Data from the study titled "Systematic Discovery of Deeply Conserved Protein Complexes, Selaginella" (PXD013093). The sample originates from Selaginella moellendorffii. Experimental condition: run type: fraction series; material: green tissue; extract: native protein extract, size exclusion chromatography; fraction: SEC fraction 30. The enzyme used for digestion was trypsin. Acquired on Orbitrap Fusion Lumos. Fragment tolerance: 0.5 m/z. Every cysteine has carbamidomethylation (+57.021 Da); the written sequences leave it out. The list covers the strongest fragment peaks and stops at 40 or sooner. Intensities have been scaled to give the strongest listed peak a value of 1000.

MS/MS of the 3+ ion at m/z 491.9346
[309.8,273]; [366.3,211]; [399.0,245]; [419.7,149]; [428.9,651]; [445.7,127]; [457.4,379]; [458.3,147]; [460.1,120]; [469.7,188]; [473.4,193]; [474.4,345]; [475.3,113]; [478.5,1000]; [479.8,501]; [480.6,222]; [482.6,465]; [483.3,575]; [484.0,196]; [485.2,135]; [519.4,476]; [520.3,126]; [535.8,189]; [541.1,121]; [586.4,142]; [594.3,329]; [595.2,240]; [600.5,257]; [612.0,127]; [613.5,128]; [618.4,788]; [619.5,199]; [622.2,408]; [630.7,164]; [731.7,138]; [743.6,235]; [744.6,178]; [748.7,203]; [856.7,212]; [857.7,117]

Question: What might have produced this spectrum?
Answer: EKGTDVLIVDTAGR, probability 0.99

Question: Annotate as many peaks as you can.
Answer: 478.5 b9++; 618.4 y6; 428.9 b8++; 519.4 y5; 622.2 b12++; 309.8 y6++; 743.6 b7; 856.7 b8; 366.3 y7++; 619.5 y6 iso1; 535.8 b10++; 586.4 b11++; 731.7 y7; 520.3 y5 iso1; 857.7 b8 iso1

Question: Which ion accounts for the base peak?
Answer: The ion at m/z 478.5 is b9++, corresponding to the first 9 residues (EKGTDVLIV), charge 2+.

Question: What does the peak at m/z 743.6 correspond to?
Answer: You are looking at b7 at m/z 743.6, which corresponds to the first 7 residues (EKGTDVL), charge 1+.

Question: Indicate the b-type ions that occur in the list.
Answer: b7, b8, b9, b10, b11 and b12.